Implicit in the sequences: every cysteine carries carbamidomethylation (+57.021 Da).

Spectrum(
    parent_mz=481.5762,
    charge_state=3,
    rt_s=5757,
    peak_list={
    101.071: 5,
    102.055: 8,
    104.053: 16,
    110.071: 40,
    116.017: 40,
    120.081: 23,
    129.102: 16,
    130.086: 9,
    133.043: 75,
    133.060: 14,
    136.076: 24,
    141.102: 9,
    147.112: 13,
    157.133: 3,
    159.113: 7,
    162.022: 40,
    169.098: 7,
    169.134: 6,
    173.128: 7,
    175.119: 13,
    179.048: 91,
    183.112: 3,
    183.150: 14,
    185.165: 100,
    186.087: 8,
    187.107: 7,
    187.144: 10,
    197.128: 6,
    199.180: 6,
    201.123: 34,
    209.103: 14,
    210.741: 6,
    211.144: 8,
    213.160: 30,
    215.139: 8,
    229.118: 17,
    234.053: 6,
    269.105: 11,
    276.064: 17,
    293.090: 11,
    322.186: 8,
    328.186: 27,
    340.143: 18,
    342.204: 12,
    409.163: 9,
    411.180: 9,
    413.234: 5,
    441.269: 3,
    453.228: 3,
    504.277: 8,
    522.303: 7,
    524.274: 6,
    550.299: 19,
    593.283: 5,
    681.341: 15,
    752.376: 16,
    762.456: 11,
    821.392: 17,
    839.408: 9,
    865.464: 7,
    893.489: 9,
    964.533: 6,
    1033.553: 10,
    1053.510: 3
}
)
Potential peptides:
1. VLDLIAHMASVNC [secure, 99%]
Modifications: only the fixed ones
Calculated monoisotopic mass: 1441.7058 Da
Precursor mass error: +0.7 ppm
Bonds covered: 8 of 12
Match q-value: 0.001
Residues the ladder does not order: V1-L2, I5-H7, S10-V11
Matched peaks: 104.053 (immonium M); 110.071 (immonium H); 133.043 (immonium C(cam)); 179.048 (y1); 185.165 (a2); 213.160 (b2); 276.064 (y2-NH3); 293.090 (y2); 322.186 (internal-IAH); 328.186 (b3); 340.143 (internal-AHM); 342.204 (internal-LDL); 411.180 (internal-AHMA); 441.269 (b4); 453.228 (internal-IAHM); 762.456 (b7); 893.489 (b8); 964.533 (b9); 1033.553 (b10-H2O)

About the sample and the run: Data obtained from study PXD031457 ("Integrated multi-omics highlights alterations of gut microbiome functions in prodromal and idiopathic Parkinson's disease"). Fecal proteins reduced (DTT), alkylated (iodoacetamide), SP3 bead clean-up, trypsin digestion, two peptide elution fractions; nanoLC on Acclaim PepMap C18 coupled via TriVersa NanoMate to Q Exactive HF, full MS 350-1550 m/z at 120,000 resolution, label-free. The sample: organism: human gut metagenome; material: feces. For digestion, trypsin was used. Run on Q Exactive HF.